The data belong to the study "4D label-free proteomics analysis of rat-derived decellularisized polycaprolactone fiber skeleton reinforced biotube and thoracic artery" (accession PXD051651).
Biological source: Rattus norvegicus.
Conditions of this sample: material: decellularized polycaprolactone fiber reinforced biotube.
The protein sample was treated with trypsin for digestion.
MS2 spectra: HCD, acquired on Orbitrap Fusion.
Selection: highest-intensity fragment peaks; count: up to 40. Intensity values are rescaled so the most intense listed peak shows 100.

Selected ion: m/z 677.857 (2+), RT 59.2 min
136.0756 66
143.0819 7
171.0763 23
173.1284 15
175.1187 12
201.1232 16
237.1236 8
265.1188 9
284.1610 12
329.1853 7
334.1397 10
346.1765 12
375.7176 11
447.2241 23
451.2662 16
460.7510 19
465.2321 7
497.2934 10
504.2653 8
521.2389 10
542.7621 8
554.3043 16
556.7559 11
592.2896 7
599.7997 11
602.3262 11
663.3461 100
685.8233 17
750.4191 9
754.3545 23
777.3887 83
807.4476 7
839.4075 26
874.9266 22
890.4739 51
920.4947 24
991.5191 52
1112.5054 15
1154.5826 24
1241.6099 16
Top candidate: LSYTLNPDYIR
Certainty: fairly high
Mods: none; Explained intensity: 61%; Backbone bonds with an ion: 8 of 10; Organism: Rattus norvegicus; Termini: one end was not made by the enzyme
Matched peaks:
136.0756 66 imm Y
143.0819 7 ?
171.0763 23 ?
173.1284 15 a(2)
175.1187 12 y(1)
201.1232 16 b(2)
237.1236 8 internal-YT-CO
265.1188 9 internal-YT
284.1610 12 ?
329.1853 7 ?
334.1397 10 ?
346.1765 12 b(3)-H2O
375.7176 11 ?
447.2241 23 b(4)-H2O
451.2662 16 y(3)
460.7510 19 ?
465.2321 7 b(4)
497.2934 10 ?
504.2653 8 ?
521.2389 10 ?
542.7621 8 ?
554.3043 16 ?
556.7559 11 ?
592.2896 7 ?
599.7997 11 ?
602.3262 11 ?
663.3461 100 y(5)
685.8233 17 ?
750.4191 9 ?
754.3545 23 ?
777.3887 83 y(6)
807.4476 7 ?
839.4075 26 ?
874.9266 22 ?
890.4739 51 y(7)
920.4947 24 ?
991.5191 52 y(8)
1112.5054 15 ?
1154.5826 24 y(9)
1241.6099 16 y(10)